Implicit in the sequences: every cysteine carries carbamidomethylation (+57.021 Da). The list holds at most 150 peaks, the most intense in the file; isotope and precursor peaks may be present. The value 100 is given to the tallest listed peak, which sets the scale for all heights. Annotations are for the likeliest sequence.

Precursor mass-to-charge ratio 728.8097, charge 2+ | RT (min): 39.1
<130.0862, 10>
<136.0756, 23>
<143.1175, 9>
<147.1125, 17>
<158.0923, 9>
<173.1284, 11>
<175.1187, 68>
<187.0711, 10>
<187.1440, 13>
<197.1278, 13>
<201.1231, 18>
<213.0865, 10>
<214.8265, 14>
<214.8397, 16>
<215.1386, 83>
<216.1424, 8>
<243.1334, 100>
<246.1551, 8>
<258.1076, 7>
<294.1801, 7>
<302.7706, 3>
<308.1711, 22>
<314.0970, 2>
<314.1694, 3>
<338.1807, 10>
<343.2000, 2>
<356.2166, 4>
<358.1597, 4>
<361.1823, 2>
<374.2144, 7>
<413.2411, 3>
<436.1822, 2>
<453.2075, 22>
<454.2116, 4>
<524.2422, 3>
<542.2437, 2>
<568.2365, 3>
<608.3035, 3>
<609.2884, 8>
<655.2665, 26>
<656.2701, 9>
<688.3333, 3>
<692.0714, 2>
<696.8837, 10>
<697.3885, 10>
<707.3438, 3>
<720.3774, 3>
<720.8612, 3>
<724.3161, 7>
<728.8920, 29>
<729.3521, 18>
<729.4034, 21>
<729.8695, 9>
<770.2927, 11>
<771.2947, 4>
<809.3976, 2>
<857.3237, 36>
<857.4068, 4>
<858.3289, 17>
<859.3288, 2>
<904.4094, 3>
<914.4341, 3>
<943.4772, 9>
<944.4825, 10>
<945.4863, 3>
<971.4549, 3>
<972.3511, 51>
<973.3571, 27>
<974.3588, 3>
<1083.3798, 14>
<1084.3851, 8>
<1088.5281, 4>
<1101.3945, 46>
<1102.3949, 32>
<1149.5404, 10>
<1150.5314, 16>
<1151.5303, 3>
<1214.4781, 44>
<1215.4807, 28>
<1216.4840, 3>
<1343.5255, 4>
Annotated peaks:
175.1187	y(1)
453.2075	y(3)
568.2365	y(4)
655.2665	y(5)
770.2927	y(6)
857.3237	y(7)
972.3511	y(8)
1101.3945	y(9)
1214.4781	y(10)
1343.5255	y(11)
243.1334	b(2)
356.2166	b(3)
158.0923	y(1)-NH3
436.1822	y(3)-NH3
1083.3798	y(9)-H2O
215.1386	a(2)
358.1597	internal IEN(+0.98)
136.0756	imm(Y)
216.1424	a(2)+i
454.2116	y(3)+i
656.2701	y(5)+i
771.2947	y(6)+i
858.3289	y(7)+i
859.3288	y(7)+2i
973.3571	y(8)+i
974.3588	y(8)+2i
1084.3851	y(9)-H2O+i
1102.3949	y(9)+i
1215.4807	y(10)+i
1216.4840	y(10)+2i
Leading candidate: LEIEN(+0.98)SDSDYDR, 99%
Explained intensity: 62%
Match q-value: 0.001
Observed mass: 1455.605 Da
Stretches of unproven order: Y10-D11

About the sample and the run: Conditions of this sample: organism: Homo sapiens (ancient); material: dental calculus; extract: demineralized, SP3 protein extraction. Digestion: trypsin. Measurements were performed with Q Exactive as the instrument.